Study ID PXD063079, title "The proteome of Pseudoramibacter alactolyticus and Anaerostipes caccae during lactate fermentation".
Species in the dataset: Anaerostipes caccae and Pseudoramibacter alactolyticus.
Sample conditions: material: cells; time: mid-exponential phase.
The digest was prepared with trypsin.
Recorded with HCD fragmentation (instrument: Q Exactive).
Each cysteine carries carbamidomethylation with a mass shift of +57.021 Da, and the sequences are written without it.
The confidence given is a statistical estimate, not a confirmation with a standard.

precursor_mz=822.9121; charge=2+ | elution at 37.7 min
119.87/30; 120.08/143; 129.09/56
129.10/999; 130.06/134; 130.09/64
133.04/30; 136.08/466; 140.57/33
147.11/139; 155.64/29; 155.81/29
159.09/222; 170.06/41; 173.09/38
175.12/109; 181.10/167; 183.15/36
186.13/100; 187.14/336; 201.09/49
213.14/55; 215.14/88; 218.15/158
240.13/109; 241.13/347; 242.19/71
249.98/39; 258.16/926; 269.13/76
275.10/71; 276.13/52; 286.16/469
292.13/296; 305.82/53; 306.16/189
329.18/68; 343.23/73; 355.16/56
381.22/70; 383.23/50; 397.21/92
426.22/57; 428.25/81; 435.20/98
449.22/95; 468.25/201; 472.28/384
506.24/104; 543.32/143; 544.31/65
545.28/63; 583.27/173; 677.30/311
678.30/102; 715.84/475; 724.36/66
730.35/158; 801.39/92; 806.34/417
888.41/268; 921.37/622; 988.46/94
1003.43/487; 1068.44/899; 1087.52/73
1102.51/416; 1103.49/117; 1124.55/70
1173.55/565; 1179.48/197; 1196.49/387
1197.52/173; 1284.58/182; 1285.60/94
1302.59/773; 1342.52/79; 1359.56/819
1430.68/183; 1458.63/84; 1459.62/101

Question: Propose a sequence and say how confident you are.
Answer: TLKEAVDSAFDSYAK
Posterior probability: 99%

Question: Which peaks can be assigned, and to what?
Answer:
129.10 → y1-H2O
1302.59 → y12
1173.55 → y11
1003.43 → y9
715.84 → y13++
136.08 → immonium Y
1102.51 → y10
472.28 → b4
187.14 → a2
888.41 → y8
468.25 → y4
1430.68 → y13
1284.58 → y12-H2O
583.27 → y5
218.15 → y2
730.35 → y6
120.08 → immonium F
543.32 → b5
147.11 → y1
801.39 → y7
215.14 → b2
428.25 → internal KEAV
343.23 → b3
381.22 → y3
329.18 → internal KEA
130.09 → y1-NH3

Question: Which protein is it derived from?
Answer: Tryptophan synthase beta chain (trpB, B0MDJ5, Anaerostipes caccae), residues 174 to 188.